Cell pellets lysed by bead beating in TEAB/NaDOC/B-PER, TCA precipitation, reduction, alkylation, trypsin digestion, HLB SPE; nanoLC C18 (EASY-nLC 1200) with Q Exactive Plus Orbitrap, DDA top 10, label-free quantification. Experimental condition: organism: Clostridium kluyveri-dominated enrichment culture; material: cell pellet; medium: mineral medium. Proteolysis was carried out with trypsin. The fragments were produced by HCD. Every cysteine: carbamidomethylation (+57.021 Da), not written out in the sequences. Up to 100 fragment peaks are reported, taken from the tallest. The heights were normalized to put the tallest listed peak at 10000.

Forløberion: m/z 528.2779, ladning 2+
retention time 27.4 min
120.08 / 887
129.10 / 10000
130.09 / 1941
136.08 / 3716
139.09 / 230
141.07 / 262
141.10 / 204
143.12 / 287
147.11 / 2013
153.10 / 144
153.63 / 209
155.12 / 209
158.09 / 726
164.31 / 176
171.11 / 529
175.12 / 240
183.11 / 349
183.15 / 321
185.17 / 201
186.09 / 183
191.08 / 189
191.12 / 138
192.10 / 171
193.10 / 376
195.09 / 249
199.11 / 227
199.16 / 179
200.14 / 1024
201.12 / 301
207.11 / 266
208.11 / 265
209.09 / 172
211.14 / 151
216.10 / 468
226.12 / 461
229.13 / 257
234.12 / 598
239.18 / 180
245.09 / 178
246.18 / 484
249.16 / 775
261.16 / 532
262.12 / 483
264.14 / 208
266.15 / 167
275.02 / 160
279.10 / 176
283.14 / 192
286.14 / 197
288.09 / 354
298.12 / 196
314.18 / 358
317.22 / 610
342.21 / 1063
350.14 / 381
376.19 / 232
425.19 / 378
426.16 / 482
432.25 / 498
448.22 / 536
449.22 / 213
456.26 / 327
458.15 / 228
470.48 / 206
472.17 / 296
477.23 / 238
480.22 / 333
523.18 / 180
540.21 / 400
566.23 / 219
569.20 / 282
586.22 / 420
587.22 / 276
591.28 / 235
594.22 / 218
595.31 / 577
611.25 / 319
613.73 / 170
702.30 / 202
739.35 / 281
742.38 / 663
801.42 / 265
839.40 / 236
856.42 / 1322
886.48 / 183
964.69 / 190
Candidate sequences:
- AKNFYDAVK (99%)
Modified residues: none | Formula: C49H74N12O14 | Calculated monoisotopic mass: 1054.5447 Da | Backbone bonds with an ion: 7 of 8 | Residues whose order the peaks leave open: A1-K2
Fragment matches:
imm. F	120.08
y1-H2O	129.10
y1-NH3	130.09
imm. Y	136.08
y1	147.11
b2-NH3	183.11
b2	200.14
y2	246.18
internal DAV	286.14
b3	314.18
y3	317.22
internal YDA	350.14
internal NFY	425.19
internal FYD	426.16
y4	432.25
internal NFYD	540.21
y5	595.31
b6	739.35
y6	742.38
y7-NH3	839.40
y7	856.42